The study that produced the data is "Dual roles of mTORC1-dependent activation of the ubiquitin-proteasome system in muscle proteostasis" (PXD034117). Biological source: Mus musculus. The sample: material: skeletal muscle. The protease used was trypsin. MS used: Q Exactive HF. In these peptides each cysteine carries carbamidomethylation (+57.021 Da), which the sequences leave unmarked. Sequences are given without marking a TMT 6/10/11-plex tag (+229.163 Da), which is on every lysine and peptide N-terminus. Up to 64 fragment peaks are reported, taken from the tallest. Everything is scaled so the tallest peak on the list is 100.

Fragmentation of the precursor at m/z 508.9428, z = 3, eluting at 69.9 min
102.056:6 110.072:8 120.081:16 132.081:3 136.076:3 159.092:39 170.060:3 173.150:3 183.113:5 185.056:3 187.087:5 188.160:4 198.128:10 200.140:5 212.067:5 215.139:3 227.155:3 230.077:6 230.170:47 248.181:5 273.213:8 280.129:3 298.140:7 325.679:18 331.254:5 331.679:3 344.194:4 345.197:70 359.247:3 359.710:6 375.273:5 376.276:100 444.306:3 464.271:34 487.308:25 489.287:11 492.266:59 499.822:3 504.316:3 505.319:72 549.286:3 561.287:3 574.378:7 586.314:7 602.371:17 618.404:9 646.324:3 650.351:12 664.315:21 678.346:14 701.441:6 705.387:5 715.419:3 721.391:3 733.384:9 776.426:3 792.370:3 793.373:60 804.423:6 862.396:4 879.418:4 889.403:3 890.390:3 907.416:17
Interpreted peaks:
102.056 → E immonium
120.081 → F immonium
159.092 → W immonium
230.077 → internal DN
230.170 → intact tag
345.197 → b1
359.247 → y1-NH3
376.276 → y1
464.271 → a2
487.308 → y2-H2O
492.266 → b2
505.319 → y2
618.404 → y3
650.351 → a3
678.346 → b3
715.419 → y4-NH3
793.373 → b4
879.418 → a5
889.403 → b5-H2O
890.390 → b5-NH3
907.416 → b5
Likeliest peptide: DFWDNLEK
Confidence in the match: confident, 99%
Chemical formula: C65[13C]8H107N13[15N]2O20
Calculated mass: 1523.8026 Da
Explained intensity: 71%
Cleavages seen: 7 of 7
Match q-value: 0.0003
Precursor neutral mass: 1523.807 Da
Residues whose order the peaks leave open: none